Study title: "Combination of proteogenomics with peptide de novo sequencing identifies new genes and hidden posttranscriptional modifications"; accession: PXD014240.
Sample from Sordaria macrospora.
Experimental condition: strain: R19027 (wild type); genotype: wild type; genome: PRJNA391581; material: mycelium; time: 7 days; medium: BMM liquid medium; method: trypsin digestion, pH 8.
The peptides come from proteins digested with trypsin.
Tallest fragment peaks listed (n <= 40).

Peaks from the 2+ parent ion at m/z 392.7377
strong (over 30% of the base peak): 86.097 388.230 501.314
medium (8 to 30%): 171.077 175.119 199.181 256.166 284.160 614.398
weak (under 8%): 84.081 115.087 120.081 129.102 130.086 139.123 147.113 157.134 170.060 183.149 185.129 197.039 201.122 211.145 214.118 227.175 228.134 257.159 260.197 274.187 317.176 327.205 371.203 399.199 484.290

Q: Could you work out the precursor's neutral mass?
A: The expression (m/z − 1.00728) × 2 evaluates to 783.461 Da.

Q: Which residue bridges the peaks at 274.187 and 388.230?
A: The step is 114.043; asparagine (N) has residue mass 114.043 and matches it.

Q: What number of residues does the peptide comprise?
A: Its length is 7 residues.

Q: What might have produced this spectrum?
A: (+42.01)-GALINVR
Posterior probability: 0.99

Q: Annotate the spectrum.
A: imm L/I at 86.097, AL-28 internal at 157.134, b2 at 171.077, y1 at 175.119, AL internal at 185.129, LI-28 internal at 199.181, NV internal at 214.118, LI internal at 227.175, IN internal at 228.134, a3 at 256.166, y2-17 at 257.159, y2 at 274.187, b3 at 284.160, INV internal at 327.205, y3-17 at 371.203, y3 at 388.230, y4-17 at 484.290, y4 at 501.314, y5 at 614.398

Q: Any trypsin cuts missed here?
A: The peptide contains none.

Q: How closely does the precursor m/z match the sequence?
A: The calculated m/z is 392.7374, so the error is +0.7 ppm.

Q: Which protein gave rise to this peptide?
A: W2 domain-containing protein (SMACR_06459, A0A8S8ZMJ6), residues 2 to 8.